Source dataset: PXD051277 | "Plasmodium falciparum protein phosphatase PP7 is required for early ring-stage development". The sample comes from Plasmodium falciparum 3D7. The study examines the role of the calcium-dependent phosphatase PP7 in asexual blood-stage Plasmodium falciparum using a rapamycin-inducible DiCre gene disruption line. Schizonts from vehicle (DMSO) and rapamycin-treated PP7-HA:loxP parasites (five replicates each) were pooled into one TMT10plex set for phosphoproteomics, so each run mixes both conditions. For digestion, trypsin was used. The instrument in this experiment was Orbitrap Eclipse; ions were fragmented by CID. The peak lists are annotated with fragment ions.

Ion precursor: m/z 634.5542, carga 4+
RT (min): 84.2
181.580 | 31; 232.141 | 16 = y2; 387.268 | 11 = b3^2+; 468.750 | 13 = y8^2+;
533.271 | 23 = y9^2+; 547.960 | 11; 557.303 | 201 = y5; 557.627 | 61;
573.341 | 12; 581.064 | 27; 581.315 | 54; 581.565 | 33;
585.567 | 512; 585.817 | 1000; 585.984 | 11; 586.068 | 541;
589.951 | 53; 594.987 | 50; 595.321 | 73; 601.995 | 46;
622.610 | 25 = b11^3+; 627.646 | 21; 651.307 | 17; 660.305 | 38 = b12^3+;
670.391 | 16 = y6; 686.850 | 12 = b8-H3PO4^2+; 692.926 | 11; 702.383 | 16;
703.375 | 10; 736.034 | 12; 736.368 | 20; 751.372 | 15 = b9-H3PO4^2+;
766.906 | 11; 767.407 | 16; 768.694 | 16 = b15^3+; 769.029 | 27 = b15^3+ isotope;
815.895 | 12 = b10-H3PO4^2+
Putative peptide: [TMT6plex]-K[TMT6plex]SVS[Phospho]FS[Phospho]SEEEHIPVEGR - 0.25 or [TMT6plex]-K[TMT6plex]SVS[Phospho]FSS[Phospho]EEEHIPVEGR - 0.25 or [TMT6plex]-K[TMT6plex]SVSFS[Phospho]S[Phospho]EEEHIPVEGR - 0.20 or [TMT6plex]-K[TMT6plex]S[Phospho]VSFS[Phospho]SEEEHIPVEGR - 0.05
The fragments leave the site open.
Observed mass: 2534.188 Da